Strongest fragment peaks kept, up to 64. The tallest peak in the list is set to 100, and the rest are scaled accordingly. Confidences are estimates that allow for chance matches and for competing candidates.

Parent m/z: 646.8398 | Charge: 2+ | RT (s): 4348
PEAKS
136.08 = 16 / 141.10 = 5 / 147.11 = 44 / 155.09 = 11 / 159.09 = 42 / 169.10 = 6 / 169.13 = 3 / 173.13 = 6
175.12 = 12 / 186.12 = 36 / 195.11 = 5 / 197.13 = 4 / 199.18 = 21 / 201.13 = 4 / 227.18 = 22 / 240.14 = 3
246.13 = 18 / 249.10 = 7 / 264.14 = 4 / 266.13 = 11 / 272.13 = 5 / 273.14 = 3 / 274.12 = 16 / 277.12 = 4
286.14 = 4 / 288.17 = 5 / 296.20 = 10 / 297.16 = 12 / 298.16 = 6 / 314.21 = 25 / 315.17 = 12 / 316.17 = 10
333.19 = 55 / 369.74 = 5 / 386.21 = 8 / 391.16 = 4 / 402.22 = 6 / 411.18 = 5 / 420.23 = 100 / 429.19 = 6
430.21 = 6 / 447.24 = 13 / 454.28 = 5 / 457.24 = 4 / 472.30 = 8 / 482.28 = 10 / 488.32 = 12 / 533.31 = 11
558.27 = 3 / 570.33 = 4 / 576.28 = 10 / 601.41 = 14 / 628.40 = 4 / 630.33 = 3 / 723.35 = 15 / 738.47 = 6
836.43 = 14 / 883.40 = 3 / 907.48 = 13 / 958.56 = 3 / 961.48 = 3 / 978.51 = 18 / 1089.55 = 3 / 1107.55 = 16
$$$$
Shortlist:
- GKEAALFENWK, near certain
Elemental formula: C60H89N15O17
Calculated mass: 1291.6561 Da
Precursor mass error: +6.9 ppm
Matched intensity: 46%
Bonds covered: 9 of 10
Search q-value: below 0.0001
Source protein: Fumarylacetoacetase (693082, Q2F699)
Residues: 144-154
Order not shown by the fragments: G1-K2
Peak assignments:
- 147.11: y1
- 159.09: Imm-W
- 169.10: b2-NH3
- 186.12: b2
- 272.13: internal-EAA
- 277.12: internal-FE
- 297.16: b3-H2O
- 315.17: b3
- 316.17: y2-NH3
- 333.19: y2
- 386.21: b4
- 391.16: internal-FEN
- 430.21: y3-NH3
- 447.24: y3
- 457.24: b5
- 558.27: y4-H2O
- 570.33: b6
- 576.28: y4
- 723.35: y5
- 836.43: y6
- 907.48: y7
- 961.48: y8-NH3
- 978.51: y8
- 1089.55: y9-H2O
- 1107.55: y9
Probable second peptide in the scan: HQYPVEEHTVATDDGYHLTVLR [z=4] - y1 175.12, b2 266.13, b3 429.19, y4 488.32, y5 601.41, y6 738.47, b7 883.40, y8 958.56

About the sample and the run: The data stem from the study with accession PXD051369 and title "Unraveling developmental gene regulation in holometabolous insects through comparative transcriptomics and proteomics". The sample was sourced from Bombyx mori. Conditions of this sample: material: whole animal; time: egg, freshly laid (white); stage: egg. The sample was digested using trypsin. Spectra from Orbitrap Exploris 480, fragmentation method HCD.